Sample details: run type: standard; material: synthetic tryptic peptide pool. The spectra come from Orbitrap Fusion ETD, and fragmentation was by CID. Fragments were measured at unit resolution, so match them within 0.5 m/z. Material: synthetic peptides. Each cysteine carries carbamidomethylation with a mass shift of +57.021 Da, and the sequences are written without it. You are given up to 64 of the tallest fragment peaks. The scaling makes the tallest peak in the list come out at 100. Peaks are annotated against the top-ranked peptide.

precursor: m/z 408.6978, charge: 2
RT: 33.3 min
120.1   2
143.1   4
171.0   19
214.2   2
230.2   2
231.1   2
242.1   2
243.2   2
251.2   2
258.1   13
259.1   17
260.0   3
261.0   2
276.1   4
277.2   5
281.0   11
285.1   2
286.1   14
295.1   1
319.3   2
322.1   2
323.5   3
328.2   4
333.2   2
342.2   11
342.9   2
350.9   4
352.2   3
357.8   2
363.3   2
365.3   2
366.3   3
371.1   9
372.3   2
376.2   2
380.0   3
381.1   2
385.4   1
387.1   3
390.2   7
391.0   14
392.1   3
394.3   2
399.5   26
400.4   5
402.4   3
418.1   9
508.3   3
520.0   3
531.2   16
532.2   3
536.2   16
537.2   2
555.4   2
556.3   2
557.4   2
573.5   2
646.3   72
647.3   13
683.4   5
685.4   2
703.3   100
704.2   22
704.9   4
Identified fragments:
y2	281.0
y3	418.1
y4	531.2
y5	646.3
y6	703.3
y6^2+	352.2
b2	171.0
b3	286.1
b5	536.2
b6	683.4
b6^2+	342.2
a2	143.1
a3	258.1
a4	371.1
a5	508.3
precursor-18^2+	399.5
y4 isotope	532.2
b5 isotope	537.2
y5 isotope	647.3
y6 isotope	704.2
Call: LGDIHFD, probability 0.99
Molecular formula: C37H53N9O12
Monoisotopic mass: 815.3814 Da
Explained intensity: 74%
Bond coverage: 6 of 6
Measured neutral mass: 815.381 Da
Peptide ends: one end was not made by the enzyme
Order not fixed by the main ion series: none